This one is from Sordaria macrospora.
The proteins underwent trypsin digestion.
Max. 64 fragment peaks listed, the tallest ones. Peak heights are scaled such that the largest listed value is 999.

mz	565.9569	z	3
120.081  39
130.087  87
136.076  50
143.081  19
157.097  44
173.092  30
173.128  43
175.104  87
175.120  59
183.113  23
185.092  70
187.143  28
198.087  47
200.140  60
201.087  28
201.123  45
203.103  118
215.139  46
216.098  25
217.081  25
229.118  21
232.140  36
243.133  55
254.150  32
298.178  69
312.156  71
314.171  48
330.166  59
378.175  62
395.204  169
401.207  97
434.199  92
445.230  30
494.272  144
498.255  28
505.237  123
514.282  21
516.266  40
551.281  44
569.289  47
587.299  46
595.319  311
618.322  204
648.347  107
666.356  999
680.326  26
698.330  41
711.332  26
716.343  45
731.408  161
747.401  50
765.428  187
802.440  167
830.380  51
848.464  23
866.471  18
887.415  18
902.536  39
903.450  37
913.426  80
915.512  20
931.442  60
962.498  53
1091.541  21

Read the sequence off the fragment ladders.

With a charge of 3+, the precursor at m/z 565.9569 amounts to 1694.849 Da as a neutral molecule.

y series | from C-terminus | start H2O + H+ (19.018):
y1 175.120: +156.102 = R
y2 232.140: +57.020 = G
y3 395.204: +163.064 = Y
y4 494.272: +99.068 = V
y5 595.319: +101.047 = T
y6 666.356: +71.037 = A
y7 765.428: +99.072 = V
y8 866.471: +101.043 = T
Last y ion to whole peptide (MH+): 829.39 = a gap, left open

Beginning at a proton (1.007), read the b ions from the N-terminus:
b2 203.103: +202.096 = a gap consistent with A + M, or T + T
b4 445.230: +242.127 = a gap consistent with E + L/I, or K + N
b5 516.266: +71.036 = A
b6 587.299: +71.033 = A
b7 716.343: +129.044 = E
b8 830.380: +114.037 = N
b9 931.442: +101.062 = T

These singly charged ions give only part of the sequence: (202.096 Da)(242.127 Da)AAENTVATVYGR.

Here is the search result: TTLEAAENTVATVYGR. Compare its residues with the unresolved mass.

TT weighs 202.095, for the gap of 202.096.
LE weighs 242.127, for the gap of 242.127.
The peptide's calculated mass is 1694.848 Da.

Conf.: 0.99
Fragment annotation: 136.076 Imm-Y, 143.081 internal AA, 173.092 internal AT, 173.128 internal TV-28, 175.104 a2, 175.120 y1, 183.113 internal TV-18, 185.092 b2-18, 187.143 internal TL-28, 198.087 internal NT-18, 201.087 internal EA, 201.123 internal TV, 203.103 b2, 215.139 internal TL, 216.098 internal NT, 232.140 y2, 243.133 internal LE, 298.178 b3-18, 314.171 internal LEA, 378.175 y3-17, 395.204 y3, 445.230 b4, 494.272 y4, 498.255 b5-18, 516.266 b5, 569.289 b6-18, 587.299 b6, 595.319 y5, 648.347 y6-18, 666.356 y6, 698.330 b7-18, 716.343 b7, 765.428 y7, 830.380 b8, 848.464 y8-18, 866.471 y8, 913.426 b9-18, 931.442 b9, 962.498 y9-18, 1091.541 y10-18
Further peaks fit a co-eluting peptide: DTLAILAGSDR (2+), giving 217.081 b2, 330.166 b3, 434.199 y4, 505.237 y5, 618.322 y6, 731.408 y7, 802.440 y8